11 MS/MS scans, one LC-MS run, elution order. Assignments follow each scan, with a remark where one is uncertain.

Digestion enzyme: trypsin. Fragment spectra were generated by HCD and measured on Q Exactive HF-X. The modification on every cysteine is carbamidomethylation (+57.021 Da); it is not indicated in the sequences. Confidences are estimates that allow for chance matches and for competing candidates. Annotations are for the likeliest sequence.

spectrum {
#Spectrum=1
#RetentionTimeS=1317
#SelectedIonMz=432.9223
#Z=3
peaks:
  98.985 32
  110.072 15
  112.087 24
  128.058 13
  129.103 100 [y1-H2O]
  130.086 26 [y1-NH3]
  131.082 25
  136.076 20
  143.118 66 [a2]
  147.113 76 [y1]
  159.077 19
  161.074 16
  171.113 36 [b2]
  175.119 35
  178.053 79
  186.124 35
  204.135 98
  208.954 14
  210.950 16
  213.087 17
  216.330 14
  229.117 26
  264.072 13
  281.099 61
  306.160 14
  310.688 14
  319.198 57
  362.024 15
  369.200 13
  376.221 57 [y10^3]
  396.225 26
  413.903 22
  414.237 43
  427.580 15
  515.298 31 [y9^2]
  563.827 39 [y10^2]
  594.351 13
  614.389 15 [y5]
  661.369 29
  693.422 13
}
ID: VAPDATKPEIKK (confidence 90%)
Precursor error: +0.1 ppm; Share of listed intensity explained: 35%; Backbone bonds with an ion: 4 of 11

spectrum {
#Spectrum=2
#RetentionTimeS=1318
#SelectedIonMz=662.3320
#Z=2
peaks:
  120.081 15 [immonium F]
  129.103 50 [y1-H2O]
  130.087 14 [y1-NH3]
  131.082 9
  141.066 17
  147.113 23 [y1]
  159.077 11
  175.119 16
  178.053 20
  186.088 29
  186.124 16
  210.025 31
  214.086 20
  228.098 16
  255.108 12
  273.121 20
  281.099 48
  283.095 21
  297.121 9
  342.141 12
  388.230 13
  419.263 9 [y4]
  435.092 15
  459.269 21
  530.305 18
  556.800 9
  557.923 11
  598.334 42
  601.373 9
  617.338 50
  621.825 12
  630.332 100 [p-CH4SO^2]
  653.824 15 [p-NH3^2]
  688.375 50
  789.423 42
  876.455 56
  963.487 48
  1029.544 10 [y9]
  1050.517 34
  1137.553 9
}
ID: FM[Oxidation]NHLM[Oxidation]VSGKK (confidence 90%)
Precursor error: +1.5 ppm; Share of listed intensity explained: 24%; Backbone bonds with an ion: 3 of 10
Looks chimeric with: GGASSSSTASAAAAAR/2 at m/z 661.82, with y1 175.119, b3 186.088, b4 273.121, y4 388.230, y5 459.269, y6 530.305, y7 617.338, y8 688.375, y9 789.423, y10 876.455, y11 963.487, y12 1050.517, y13 1137.553

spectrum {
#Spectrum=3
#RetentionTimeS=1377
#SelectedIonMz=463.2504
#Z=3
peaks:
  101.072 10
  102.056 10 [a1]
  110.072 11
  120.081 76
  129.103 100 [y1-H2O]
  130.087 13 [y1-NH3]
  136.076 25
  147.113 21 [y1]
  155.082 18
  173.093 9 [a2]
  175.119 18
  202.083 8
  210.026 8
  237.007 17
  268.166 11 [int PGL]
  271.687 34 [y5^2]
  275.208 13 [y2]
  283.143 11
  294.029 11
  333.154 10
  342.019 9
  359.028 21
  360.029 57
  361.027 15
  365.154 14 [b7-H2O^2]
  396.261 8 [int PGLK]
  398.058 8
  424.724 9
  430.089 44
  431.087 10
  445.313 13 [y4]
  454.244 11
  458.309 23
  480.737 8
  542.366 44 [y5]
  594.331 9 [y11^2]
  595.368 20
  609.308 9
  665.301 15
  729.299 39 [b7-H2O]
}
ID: EAAM[Oxidation]RGDVPGLKK (confidence 90%)
Precursor error: +0.3 ppm; Share of listed intensity explained: 41%; Backbone bonds with an ion: 5 of 12

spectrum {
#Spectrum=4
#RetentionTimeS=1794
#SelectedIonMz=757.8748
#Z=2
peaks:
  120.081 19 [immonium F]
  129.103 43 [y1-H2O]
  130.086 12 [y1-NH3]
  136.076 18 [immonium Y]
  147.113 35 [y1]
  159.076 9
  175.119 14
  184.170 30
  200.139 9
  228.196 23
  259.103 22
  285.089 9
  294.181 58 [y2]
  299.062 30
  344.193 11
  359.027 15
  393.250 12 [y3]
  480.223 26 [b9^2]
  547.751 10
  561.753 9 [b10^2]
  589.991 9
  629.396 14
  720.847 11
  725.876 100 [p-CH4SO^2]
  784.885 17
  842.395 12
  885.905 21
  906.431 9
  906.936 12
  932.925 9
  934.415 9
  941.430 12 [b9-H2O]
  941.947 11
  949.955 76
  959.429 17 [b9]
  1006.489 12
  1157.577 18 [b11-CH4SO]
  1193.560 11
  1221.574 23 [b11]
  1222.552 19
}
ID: AAM[Oxidation]AAERNQYVFK (confidence 90%)
Precursor error: +0.2 ppm; Share of listed intensity explained: 48%; Backbone bonds with an ion: 4 of 12

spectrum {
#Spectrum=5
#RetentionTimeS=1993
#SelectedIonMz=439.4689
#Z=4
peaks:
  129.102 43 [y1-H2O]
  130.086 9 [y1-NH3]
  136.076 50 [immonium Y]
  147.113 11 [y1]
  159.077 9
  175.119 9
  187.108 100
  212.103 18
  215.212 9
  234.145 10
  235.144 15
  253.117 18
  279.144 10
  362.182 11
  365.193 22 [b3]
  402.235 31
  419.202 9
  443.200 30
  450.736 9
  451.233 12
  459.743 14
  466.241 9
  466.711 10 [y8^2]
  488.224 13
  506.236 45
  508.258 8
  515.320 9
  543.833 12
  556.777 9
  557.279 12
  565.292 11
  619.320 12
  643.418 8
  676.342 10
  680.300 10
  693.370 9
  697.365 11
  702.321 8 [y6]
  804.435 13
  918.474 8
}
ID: QHVPVYVTEDM[Oxidation]VGHK (confidence 90%)
Precursor error: +0.4 ppm; Share of listed intensity explained: 23%; Backbone bonds with an ion: 4 of 14

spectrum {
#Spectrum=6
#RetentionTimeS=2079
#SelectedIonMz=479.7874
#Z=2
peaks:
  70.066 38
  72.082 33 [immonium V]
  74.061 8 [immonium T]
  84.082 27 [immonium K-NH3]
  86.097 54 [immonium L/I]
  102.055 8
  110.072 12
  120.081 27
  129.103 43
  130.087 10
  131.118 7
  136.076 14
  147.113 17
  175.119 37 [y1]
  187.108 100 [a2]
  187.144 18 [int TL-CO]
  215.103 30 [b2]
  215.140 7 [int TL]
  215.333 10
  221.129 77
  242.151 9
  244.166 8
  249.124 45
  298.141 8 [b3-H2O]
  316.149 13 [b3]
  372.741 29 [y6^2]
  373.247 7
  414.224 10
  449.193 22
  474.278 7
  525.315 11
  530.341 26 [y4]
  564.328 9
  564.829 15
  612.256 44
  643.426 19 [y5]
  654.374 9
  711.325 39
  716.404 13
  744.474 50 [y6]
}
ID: DVTLNIKR (confidence 98%)
Precursor error: -0.5 ppm; Share of listed intensity explained: 47%; Backbone bonds with an ion: 4 of 7

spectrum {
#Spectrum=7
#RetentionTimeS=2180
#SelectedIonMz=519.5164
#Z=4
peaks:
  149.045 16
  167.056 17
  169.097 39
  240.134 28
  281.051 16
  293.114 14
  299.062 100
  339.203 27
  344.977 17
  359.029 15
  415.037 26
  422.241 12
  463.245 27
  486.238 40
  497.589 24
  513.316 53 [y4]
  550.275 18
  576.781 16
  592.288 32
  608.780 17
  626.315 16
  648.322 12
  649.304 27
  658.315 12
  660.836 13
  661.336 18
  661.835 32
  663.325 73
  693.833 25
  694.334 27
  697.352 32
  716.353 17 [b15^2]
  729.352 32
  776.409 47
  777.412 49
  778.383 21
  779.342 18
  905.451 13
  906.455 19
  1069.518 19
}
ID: SRSGGSVKPGFEGGQMPLQR (confidence 60%)

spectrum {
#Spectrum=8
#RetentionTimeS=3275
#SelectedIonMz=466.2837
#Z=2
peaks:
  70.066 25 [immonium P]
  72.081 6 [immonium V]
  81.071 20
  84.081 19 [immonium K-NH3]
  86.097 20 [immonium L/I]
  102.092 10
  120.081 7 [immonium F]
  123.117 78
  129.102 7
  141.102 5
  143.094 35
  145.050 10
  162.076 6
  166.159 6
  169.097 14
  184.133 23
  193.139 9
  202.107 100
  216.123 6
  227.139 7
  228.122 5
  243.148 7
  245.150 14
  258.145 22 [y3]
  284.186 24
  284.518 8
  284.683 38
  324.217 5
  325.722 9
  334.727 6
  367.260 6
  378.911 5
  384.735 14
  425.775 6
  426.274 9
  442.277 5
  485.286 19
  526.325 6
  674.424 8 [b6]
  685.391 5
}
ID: KFVSIVPAA (confidence 60%)

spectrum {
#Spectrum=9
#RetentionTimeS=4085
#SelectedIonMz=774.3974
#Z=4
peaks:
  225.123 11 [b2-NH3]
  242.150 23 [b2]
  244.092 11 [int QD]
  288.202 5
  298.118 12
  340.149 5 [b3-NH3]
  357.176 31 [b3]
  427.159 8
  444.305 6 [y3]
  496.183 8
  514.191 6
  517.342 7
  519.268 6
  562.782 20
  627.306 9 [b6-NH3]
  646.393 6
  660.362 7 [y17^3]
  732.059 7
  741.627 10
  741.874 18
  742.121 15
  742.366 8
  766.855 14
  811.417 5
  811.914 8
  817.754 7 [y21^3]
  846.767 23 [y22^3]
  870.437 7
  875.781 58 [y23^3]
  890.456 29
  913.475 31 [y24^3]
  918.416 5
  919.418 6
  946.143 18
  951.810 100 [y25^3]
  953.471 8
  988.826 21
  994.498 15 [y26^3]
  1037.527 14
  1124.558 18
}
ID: IQDLSSDELDTLRSEVGKYTVEGDLRR (confidence 90%)
Precursor error: +0.9 ppm; Share of listed intensity explained: 54%; Backbone bonds with an ion: 8 of 26

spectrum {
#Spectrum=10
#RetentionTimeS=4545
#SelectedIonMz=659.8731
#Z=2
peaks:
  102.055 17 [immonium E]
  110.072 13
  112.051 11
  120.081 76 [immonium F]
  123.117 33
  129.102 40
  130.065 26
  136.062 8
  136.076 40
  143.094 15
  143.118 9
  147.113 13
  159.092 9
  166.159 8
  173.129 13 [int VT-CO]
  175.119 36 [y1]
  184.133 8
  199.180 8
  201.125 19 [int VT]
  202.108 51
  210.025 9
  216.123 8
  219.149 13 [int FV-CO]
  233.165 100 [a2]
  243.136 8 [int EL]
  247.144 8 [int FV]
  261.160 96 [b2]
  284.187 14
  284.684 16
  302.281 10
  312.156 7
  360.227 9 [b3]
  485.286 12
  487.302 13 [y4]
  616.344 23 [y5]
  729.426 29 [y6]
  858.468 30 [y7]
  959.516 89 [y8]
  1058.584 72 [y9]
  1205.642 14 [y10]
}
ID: IFVTELEQAIR (confidence 99%)
Precursor error: +1.8 ppm; Share of listed intensity explained: 64%; Backbone bonds with an ion: 8 of 10

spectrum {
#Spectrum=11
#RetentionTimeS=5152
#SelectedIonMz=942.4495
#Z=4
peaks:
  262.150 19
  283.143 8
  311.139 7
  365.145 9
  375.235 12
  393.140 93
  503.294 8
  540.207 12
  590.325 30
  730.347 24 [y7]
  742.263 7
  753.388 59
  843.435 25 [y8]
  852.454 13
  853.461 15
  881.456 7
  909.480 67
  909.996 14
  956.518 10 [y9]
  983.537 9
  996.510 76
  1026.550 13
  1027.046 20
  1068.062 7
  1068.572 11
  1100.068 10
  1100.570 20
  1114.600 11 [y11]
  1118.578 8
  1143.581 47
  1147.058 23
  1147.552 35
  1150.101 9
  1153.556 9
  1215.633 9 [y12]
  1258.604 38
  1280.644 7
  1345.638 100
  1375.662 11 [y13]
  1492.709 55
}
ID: AYDNATAAVAKMVFTSSADGGSYICTGTLLNNGNSPK (confidence 60%)
Looks chimeric with: NDYFSDFSGVYSQISR/2 at m/z 942.92, with y2 262.150, y3 375.235, b3 393.140, y4 503.294, b4 540.207, y5 590.325, y6 753.388, y7 852.454, y8 909.480, y9 996.510, y10 1143.581, y11 1258.604, y12 1345.638, y13 1492.709